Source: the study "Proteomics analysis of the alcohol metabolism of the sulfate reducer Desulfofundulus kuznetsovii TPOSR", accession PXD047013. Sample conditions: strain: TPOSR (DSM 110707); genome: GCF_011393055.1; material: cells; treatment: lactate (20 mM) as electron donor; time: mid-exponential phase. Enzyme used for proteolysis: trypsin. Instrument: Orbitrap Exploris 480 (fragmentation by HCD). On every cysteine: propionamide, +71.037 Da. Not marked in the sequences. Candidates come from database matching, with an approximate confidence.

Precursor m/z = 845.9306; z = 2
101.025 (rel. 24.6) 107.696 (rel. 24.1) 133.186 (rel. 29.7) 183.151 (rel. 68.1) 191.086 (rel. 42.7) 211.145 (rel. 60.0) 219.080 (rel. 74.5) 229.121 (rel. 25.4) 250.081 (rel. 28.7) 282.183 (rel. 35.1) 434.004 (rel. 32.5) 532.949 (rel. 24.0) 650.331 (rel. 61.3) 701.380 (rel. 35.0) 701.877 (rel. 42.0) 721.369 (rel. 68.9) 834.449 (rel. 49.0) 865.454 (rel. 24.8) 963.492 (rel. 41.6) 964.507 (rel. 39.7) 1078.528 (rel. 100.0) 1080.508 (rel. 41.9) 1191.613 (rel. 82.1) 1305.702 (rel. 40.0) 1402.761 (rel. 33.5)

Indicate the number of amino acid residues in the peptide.
Residues: 16.

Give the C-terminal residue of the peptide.
Arginine [R].

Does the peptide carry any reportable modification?
No, none to report.

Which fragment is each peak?
y6	650.33
y7 +A	721.37
y8 +L	834.45
y9 +E	963.49
y10 +D	1078.53
y11 +I	1191.61
y13++ +PI	701.38
b2 +SM	219.08
a2	191.09
int. PI-CO	183.15
int. PI	211.15
int. ID	229.12
int. API	282.18
y13++ 13C	701.88

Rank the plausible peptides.
SMAPIIDELAAEFAGR
Confidence: very high
Not ruled out: none in contention